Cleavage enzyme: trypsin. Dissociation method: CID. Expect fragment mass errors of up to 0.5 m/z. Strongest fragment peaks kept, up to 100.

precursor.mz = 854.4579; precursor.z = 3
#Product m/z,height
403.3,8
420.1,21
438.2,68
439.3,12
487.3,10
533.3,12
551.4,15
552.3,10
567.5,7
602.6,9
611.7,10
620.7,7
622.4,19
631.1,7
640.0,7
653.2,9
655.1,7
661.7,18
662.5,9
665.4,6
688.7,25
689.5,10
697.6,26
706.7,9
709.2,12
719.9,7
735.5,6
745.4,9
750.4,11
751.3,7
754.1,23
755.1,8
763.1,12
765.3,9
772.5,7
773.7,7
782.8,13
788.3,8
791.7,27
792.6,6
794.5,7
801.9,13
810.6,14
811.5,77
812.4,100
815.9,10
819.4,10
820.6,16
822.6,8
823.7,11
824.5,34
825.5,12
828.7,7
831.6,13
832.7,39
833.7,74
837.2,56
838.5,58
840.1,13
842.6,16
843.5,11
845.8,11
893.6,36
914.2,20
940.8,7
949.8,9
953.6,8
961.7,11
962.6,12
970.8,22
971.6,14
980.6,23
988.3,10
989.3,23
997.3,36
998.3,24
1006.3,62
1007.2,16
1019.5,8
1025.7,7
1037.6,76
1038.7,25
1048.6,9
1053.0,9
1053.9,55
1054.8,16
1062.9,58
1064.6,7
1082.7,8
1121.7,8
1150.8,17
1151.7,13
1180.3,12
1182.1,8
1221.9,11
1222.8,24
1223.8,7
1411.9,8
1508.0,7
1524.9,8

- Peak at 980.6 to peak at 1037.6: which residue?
  The peaks are 57.0 apart, matching glycine (G) with residue mass 57.0.

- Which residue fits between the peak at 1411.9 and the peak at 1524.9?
  It works out to 113.0, which fits leucine or isoleucine (L/I) (residue mass 113.1).

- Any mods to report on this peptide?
  No.

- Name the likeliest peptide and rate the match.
  QAILNREQQGTTAIGMNIAIPHGK 99%

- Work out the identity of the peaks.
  {"y10": 1037.6, "y4": 438.2, "b19^2": 1006.3, "b20^2": 1062.9, "b20-18^2": 1053.9, "b19-18^2": 997.3, "b15^2": 791.7, "b13-18^2": 697.6, "y10+i": 1038.7, "y9": 980.6, "b14-18^2": 754.1, "b18^2": 970.8, "b17^2": 914.2, "y6": 622.4, "y11": 1150.8, "y5": 551.4, "y8-18": 831.6, "y11+i": 1151.7, "y9-18": 962.6, "b14^2": 763.1, "y4+i": 439.3, "b18-18^2": 961.7, "y12^2": 611.7, "b13^2": 706.7, "b14": 1524.9, "b10-17": 1121.7, "b13": 1411.9, "b8": 953.6, "y22^3": 788.3, "b11^2": 620.7, "b9-17": 1064.6, "y7": 735.5}

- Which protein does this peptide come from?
  PTS system mannose-specific EIIBCA component (manP, O31645), residues 545 to 568.